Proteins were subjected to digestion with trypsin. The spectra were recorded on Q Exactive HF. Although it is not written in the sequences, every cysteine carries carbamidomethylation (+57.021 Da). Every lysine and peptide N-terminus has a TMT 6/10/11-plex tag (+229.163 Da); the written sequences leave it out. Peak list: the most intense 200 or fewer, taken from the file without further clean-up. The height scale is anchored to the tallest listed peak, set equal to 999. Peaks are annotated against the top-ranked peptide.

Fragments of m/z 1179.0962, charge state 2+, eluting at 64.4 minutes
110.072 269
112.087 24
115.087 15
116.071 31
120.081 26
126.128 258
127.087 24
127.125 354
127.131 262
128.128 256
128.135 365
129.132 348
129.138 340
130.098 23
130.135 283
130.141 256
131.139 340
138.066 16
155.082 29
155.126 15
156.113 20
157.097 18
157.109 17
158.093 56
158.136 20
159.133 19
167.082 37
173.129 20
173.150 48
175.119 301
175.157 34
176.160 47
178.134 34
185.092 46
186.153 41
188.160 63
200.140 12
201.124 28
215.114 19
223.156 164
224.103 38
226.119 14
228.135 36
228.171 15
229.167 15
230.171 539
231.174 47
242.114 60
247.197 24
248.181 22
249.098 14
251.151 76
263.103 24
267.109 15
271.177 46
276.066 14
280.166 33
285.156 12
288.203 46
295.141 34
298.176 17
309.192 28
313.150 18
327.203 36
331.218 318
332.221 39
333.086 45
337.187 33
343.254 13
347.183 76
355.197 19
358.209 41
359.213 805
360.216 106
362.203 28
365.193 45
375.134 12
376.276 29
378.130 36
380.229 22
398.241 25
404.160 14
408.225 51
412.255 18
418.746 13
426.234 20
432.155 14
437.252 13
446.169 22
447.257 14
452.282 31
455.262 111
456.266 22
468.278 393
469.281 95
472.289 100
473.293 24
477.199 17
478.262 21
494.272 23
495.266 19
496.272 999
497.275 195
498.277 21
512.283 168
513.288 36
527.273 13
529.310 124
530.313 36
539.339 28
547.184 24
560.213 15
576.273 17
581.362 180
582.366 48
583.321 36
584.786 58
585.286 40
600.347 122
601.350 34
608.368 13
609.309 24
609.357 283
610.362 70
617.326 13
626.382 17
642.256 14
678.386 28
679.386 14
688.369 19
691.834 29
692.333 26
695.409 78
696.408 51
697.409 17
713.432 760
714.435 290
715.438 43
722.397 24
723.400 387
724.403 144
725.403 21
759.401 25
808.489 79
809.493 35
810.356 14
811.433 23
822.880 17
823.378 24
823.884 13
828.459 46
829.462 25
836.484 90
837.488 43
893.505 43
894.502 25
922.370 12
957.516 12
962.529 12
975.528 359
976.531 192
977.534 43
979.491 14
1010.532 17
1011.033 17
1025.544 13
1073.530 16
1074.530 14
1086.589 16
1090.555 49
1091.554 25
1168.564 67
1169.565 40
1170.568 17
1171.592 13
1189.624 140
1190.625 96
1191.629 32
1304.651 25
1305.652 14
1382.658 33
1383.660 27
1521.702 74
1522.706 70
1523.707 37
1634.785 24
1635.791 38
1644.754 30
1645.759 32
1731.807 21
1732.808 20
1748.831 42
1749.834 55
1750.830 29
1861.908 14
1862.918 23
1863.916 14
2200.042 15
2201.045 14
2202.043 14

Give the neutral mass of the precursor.
M = (m/z − 1.00728) × 2 = 2356.178 Da.

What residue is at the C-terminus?
Residue: arginine (R).

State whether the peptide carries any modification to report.
No reportable modification.

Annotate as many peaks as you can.
- imm. H, 110.072
- imm. R-NH3, 112.087
- imm. F, 120.081
- tag reporter, 126.128
- int(GP-CO), 127.087
- tag reporter, 127.125
- tag reporter, 127.131
- tag reporter, 128.128
- tag reporter, 128.135
- tag reporter, 129.132
- tag reporter, 129.138
- tag reporter, 130.135
- tag reporter, 130.141
- tag reporter, 131.139
- int(GP), 155.082
- int(PS-CO), 157.097
- y1-H2O, 157.109
- y1-NH3, 158.093
- int(PS-H2O), 167.082
- int(SI-CO), 173.129
- y1, 175.119
- int(PS), 185.092
- int(IN-CO), 200.140
- int(SI), 201.124
- int(HI-CO), 223.156
- int(GPS-H2O), 224.103
- int(AGP), 226.119
- int(IN), 228.135
- whole tag, 230.171
- whole tag isotope, 231.174
- int(GPS), 242.114
- int(HI), 251.151
- int(DF), 263.103
- y2-NH3, 271.177
- int(CD), 276.066
- int(PSI-H2O), 280.166
- int(NLG), 285.156
- y2, 288.203
- int(PSI), 298.176
- int(AGPS), 313.150
- a1, 331.218
- a1 isotope, 332.221
- int(GCD), 333.086
- int(GPSI), 355.197
- y3-NH3, 358.209
- b1, 359.213
- b1 isotope, 360.216
- int(HIN), 365.193
- int(CDV), 375.134
- int(DFD), 378.130
- int(INLG), 398.241
- int(GCDV), 432.155
- int(LGCD), 446.169
- y4-NH3, 455.262
- y4-NH3 isotope, 456.266
- a2, 468.278
- a2 isotope, 469.281
- y4, 472.289
- y4 isotope, 473.293
- int(DVDF), 477.199
- b2-H2O, 478.262
- b2, 496.272
- b2 isotope, 497.275
- b2 2nd isotope, 498.277
- y5-NH3, 512.283
- y5-NH3 isotope, 513.288
- y5, 529.310
- y5 isotope, 530.313
- a3, 581.362
- a3 isotope, 582.366
- y6-NH3, 583.321
- y6, 600.347
- y6 isotope, 601.350
- b3, 609.357
- b3 isotope, 610.362
- b10 2+, 691.834
- b10 2+ isotope, 692.333
- a4, 695.409
- a4 isotope, 696.408
- a4 2nd isotope, 697.409
- y7, 713.432
- y7 isotope, 714.435
- y7 2nd isotope, 715.438
- b4, 723.400
- b4 isotope, 724.403
- b4 2nd isotope, 725.403
- a5, 808.489
- a5 isotope, 809.493
- y8-NH3, 811.433
- b12 2+, 822.880
- b12 2+ isotope, 823.378
- b12 2+ 2nd isotope, 823.884
- y8, 828.459
- y8 isotope, 829.462
- b5, 836.484
- b5 isotope, 837.488
- b6, 893.505
- b6 isotope, 894.502
- y9-H2O, 957.516
- y9, 975.528
- y9 isotope, 976.531
- y9 2nd isotope, 977.534
- y10-NH3, 1073.530
- y10-NH3 isotope, 1074.530
- y10, 1090.555
- y10 isotope, 1091.554
- b8, 1168.564
- b8 isotope, 1169.565
- b8 2nd isotope, 1170.568
- y11, 1189.624
- y11 isotope, 1190.625
- y11 2nd isotope, 1191.629
- y12, 1304.651
- y12 isotope, 1305.652
- b10, 1382.658
- b10 isotope, 1383.660
- y14, 1521.702
- y14 isotope, 1522.706
- y14 2nd isotope, 1523.707
- y15, 1634.785
- y15 isotope, 1635.791
- b12, 1644.754
- b12 isotope, 1645.759
- y16-NH3, 1731.807
- y16-NH3 isotope, 1732.808
- y16, 1748.831
- y16 isotope, 1749.834
- y16 2nd isotope, 1750.830
- y17, 1861.908
- y17 isotope, 1862.918
- y17 2nd isotope, 1863.916

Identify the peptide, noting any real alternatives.
#1 EHINLGCDVDFDIAGPSIR [99%]

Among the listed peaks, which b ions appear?
b1, b2, b3, b4, b5, b6, b8, b10 and b12.